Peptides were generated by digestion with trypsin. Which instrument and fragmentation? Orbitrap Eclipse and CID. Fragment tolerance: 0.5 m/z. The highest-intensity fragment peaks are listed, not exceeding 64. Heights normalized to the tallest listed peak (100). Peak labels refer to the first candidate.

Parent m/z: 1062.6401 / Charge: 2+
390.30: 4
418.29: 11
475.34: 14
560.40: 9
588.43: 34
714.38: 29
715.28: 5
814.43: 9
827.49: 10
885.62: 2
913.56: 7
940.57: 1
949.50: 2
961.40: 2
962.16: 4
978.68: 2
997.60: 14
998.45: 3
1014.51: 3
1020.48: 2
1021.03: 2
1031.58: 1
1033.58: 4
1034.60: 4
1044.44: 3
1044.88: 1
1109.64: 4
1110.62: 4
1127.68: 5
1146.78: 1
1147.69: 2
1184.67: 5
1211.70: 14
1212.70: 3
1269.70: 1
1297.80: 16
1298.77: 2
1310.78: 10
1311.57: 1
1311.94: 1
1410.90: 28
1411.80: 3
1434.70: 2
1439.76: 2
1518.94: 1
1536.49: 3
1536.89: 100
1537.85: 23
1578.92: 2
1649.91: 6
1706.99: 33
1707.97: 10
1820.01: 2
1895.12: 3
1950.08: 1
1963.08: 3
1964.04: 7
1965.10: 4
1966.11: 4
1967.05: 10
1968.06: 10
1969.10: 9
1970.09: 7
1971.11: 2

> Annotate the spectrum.
714.38 y8 | 827.49 y9 +L | 997.60 y11 +GL | 1110.62 y12 +L | 1211.70 y13 +T | 1310.78 y14 +V | 1439.76 y15 +E | 1536.89 y16 +P | 1649.91 y17 +L | 1706.99 y18 +G | 418.29 b1 +[+304.2071]-I | 475.34 b2 +G | 588.43 b3 +L | 814.43 b5 +PE | 913.56 b6 +V | 1014.51 b7 +T | 1127.68 b8 +L | 1184.67 b9 +G | 1297.80 b10 +L | 1410.90 b11 +L | 1578.92 b13 +PA | 1950.08 b18 | 1109.64 b8-H2O | 390.30 a1 | 560.40 a3 | 715.28 y8 M+1 | 998.45 y11 M+1 | 1212.70 y13 M+1 | 1298.77 b10 M+1 | 1411.80 b11 M+1 | 1537.85 y16 M+1 | 1707.97 y18 M+1

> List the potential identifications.
[+304.2071]-IGLPEVTLGLLPAGGGVTR - 99%

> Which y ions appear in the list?
y8, y9, y11, y12, y13, y14, y15, y16, y17 and y18.